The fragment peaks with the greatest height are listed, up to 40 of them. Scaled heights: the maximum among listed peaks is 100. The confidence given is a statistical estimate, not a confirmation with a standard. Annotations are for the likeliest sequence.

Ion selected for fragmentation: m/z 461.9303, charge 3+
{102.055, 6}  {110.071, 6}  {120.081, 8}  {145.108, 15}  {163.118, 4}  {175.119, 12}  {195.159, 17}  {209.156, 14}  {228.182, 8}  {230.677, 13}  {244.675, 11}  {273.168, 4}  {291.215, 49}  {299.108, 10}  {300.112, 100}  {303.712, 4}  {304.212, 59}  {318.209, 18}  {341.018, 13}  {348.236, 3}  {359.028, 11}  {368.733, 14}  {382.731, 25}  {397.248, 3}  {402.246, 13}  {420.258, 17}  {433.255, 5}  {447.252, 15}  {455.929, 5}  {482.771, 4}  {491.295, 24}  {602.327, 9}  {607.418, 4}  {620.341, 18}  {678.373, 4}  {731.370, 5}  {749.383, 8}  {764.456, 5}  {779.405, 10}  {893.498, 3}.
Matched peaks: y1 +K[+144.1021] at 291.22 | y2 +E at 420.26 | y3 +A at 491.30 | y4 +E at 620.34 | y5 +E at 749.38 | b1++ +[+144.1021]-K[+144.1021] at 209.16 | b2++ +A at 244.68 | b3++ +F at 318.21 | b4 +E at 764.46 | b4++ at 382.73 | b5 +E at 893.50 | b5++ at 447.25 | b6++ +A at 482.77 | y2-H2O at 402.25 | y4-H2O at 602.33 | y5-H2O at 731.37 | a3 at 607.42 | precursor-H2O+++ at 455.93 | immonium E at 102.06 | immonium F at 120.08 | intact tag at 145.11
What it could be:
1. [+144.1021]-K[+144.1021]AFEEAEK[+144.1021]	99%
Mods: an iTRAQ 4-plex tag on the N-terminus, an iTRAQ 4-plex tag on K1 and an iTRAQ 4-plex tag on K8
Formula: C54[13C]9H102N13[15N]3O18
Precursor mass error: -5.8 ppm
Explained intensity: 48%
Bonds covered: 7 of 7
Organism: Mus musculus
Observed mass: 1382.769 Da
Order taken from the database: none

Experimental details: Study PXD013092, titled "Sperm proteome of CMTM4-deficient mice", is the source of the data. Sample from Mus musculus. Proteolysis was carried out with trypsin. Measurements were performed with Q Exactive as the instrument.